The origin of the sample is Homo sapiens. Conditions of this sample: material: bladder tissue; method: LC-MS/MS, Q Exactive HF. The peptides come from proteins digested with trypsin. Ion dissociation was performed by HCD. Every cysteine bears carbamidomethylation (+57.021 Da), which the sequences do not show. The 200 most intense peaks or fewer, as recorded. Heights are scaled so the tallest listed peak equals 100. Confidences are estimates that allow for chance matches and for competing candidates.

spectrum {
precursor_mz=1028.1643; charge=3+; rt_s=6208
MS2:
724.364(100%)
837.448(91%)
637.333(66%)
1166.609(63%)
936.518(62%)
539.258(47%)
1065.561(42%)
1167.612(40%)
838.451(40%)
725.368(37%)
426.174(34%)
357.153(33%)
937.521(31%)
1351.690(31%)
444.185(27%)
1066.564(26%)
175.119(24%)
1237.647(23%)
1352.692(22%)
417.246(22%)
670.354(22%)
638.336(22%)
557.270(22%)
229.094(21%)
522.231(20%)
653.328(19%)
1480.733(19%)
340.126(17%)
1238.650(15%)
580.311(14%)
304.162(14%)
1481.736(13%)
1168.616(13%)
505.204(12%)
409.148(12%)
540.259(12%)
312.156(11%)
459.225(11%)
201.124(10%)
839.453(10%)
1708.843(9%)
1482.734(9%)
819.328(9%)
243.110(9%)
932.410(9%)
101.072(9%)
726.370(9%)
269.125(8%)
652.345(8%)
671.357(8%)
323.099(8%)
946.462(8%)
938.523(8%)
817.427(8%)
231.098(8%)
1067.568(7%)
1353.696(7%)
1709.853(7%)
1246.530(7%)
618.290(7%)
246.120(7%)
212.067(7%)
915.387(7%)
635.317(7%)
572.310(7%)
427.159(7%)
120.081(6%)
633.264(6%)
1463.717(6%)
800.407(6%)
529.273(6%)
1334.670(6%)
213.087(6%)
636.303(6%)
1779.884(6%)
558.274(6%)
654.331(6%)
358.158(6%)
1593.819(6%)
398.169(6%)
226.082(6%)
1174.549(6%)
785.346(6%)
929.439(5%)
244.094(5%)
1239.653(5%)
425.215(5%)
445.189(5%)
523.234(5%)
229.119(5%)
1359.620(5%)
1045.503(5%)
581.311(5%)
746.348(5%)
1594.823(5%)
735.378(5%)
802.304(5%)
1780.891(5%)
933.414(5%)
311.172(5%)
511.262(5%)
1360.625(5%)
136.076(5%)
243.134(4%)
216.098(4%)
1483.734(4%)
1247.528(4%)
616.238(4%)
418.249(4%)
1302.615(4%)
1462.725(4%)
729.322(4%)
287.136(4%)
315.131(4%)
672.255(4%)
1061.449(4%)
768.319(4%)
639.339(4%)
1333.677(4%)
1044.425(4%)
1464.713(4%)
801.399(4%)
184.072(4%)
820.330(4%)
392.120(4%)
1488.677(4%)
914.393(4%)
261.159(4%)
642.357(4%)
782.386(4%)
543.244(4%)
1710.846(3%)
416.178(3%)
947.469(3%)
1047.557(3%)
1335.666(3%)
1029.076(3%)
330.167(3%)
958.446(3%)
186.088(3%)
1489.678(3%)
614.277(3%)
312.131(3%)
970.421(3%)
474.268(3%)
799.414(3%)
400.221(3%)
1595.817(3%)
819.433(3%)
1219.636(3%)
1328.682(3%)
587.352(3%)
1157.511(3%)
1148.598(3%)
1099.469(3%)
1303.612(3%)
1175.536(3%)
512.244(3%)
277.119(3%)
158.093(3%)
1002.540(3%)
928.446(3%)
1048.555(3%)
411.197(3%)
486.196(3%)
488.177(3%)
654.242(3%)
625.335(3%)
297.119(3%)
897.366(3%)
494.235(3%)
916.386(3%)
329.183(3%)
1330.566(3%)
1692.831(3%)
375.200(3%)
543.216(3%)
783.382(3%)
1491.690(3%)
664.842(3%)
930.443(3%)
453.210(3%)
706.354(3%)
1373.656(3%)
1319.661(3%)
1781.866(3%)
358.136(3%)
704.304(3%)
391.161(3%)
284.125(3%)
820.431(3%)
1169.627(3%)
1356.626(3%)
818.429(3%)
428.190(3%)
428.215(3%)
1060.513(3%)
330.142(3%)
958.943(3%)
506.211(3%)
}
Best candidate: NNQSIIFENNQADLENATEVLSGYLER with an M+1 precursor
Conf.: 0.90
PTMs: none
Elemental formula: C131H205N37O49
Matched intensity: 81%
Backbone bonds with an ion: 25 of 26
Protein's organism: Homo sapiens
Explained peaks: 101.072 [immonium Q]; 120.081 [immonium F]; 136.076 [immonium Y]; 158.093 [y1-NH3]; 175.119 [y1]; 186.088 [internal-NA]; 201.124 [internal-SI]; 212.067 [b2-NH3]; 213.087 [internal-TE-H2O]; 216.098 [internal-QS]; 226.082 [internal-EN-H2O]; 229.094 [b2]; 229.119 [internal-DL]; 231.098 [internal-TE]; 243.110 [internal-NQ]; 243.134 [internal-LE]; 244.094 [internal-EN]; 261.159 [internal-IF]; 277.119 [internal-FE]; 287.136 [y2-NH3]; 304.162 [y2]; 311.172 [internal-QSI-H2O]; 312.131 [internal-NQS-H2O]; 312.156 [internal-TEV-H2O]; 315.131 [internal-QAD]; 329.183 [internal-QSI]; 330.142 [internal-NQS]; 330.167 [internal-TEV]; 340.126 [b3-NH3]; 357.153 [b3]; 358.136 [internal-ENN]; 358.158 [b3 13C]; 391.161 [internal-FEN]; 400.221 [y3-NH3]; 416.178 [internal-ENAT]; 417.246 [y3]; 418.249 [y3 13C]; 426.174 [b4-H2O]; 427.159 [b4-NH3]; 428.190 [internal-NNQA]; 428.215 [internal-QADL]; 444.185 [b4]; 445.189 [b4 13C]; 486.196 [internal-ENNQ]; 505.204 [internal-FENN]; 506.211 [internal-FENN 13C]; 529.273 [a5]; 539.258 [b5-H2O]; 540.259 [b5-H2O 13C]; 557.270 [b5]; 558.274 [b5 13C]; 580.311 [y4]; 581.311 [y4 13C]; 637.333 [y5]; 638.336 [y5 13C]; 639.339 [y5 13C2]; 642.357 [a6]; 652.345 [b6-H2O]; 653.328 [b6-NH3]; 654.331 [b6-NH3 13C]; 670.354 [b6]; 671.357 [b6 13C]; 706.354 [y6-H2O]; 724.364 [y6]; 725.368 [y6 13C]; 726.370 [y6 13C2]; 799.414 [b7-H2O]; 817.427 [b7]; 818.429 [b7 13C]; 819.433 [y7-H2O]; 820.431 [y7-H2O 13C]; 837.448 [y7]; 838.451 [y7 13C]; 839.453 [y7 13C2]; 929.439 [b8-NH3]; 930.443 [b8-NH3 13C]; 936.518 [y8]; 937.521 [y8 13C]; 938.523 [y8 13C2]; 946.462 [b8]; 947.469 [b8 13C]; 1047.557 [y9-H2O]; 1048.555 [y9-H2O 13C]; 1060.513 [b9]; 1065.561 [y9]; 1066.564 [y9 13C]; 1067.568 [y9 13C2]; 1148.598 [y10-H2O]; 1166.609 [y10]; 1167.612 [y10 13C]; 1168.616 [y10 13C2]; 1169.627 [y10 13C3]; 1174.549 [b10]; 1219.636 [y11-H2O]; 1237.647 [y11]; 1238.650 [y11 13C]; 1239.653 [y11 13C2]; 1302.615 [b11]; 1303.612 [b11 13C]; 1319.661 [y23^2]; 1333.677 [y12-H2O]; 1334.670 [y12-NH3]; 1335.666 [y12-NH3 13C]; 1351.690 [y12]; 1352.692 [y12 13C]; 1353.696 [y12 13C2]; 1356.626 [b12-NH3]; 1373.656 [b12]; 1462.725 [y13-H2O]; 1463.717 [y13-NH3]; 1464.713 [y13-NH3 13C]; 1480.733 [y13]; 1481.736 [y13 13C]; 1482.734 [y13 13C2]; 1483.734 [y13 13C3]; 1488.677 [b13]; 1489.678 [b13 13C]; 1593.819 [y14]; 1594.823 [y14 13C]; 1595.817 [y14 13C2]; 1708.843 [y15]; 1709.853 [y15 13C]; 1710.846 [y15 13C2]; 1779.884 [y16]; 1780.891 [y16 13C]